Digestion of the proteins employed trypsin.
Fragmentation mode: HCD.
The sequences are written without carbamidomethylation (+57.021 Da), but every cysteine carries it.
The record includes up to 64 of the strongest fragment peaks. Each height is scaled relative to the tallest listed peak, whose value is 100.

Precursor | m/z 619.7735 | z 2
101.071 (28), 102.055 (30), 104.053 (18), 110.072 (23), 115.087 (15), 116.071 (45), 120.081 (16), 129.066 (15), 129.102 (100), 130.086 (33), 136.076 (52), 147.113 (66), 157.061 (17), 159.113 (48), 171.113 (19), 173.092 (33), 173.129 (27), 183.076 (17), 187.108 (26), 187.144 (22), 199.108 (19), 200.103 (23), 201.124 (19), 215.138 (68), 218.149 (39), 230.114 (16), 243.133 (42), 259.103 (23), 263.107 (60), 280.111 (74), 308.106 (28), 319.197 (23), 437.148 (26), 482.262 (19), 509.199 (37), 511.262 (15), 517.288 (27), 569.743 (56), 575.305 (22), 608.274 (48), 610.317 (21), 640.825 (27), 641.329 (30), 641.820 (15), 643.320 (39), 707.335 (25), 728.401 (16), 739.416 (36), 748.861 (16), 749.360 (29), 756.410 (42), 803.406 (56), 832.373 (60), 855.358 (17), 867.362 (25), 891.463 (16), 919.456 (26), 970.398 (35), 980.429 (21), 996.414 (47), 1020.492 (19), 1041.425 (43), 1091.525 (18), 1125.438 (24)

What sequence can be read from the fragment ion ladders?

Precursor m/z 619.7735, charge 2+, neutral mass 1237.532 Da.

Beginning at water plus a proton (19.018), read the y ions from the C-terminus:
y1 147.113: +128.095 = K
y 509.199: +362.086 = an unread stretch
y 608.274: +99.075 = V
y 707.335: +99.061 = V
y 867.362: +160.027 = C(+57.02)
y 996.414: +129.052 = E
y 1125.438: +129.024 = E
End of the y ladder to MH+: 113.10 = L/I

Reading, N- to C-terminus: LEECVV[362.086]K (unresolved stretches are given as masses). L is written for L/I.

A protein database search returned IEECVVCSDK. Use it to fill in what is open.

362.086: C[Carbamidomethyl]SD, 362.090 by calculation
Peptide mass: 1237.532 Da (calculated).

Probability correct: 99%
Explained peaks: y1-H2O = 129.102, a2 = 215.138, y1 = 147.113, y5 = 608.274, y8 = 996.414, b2 = 243.133, y4 = 509.199, y1-NH3 = 130.086, imm(E) = 102.055, y7 = 867.362, y6 = 707.335, y9 = 1125.438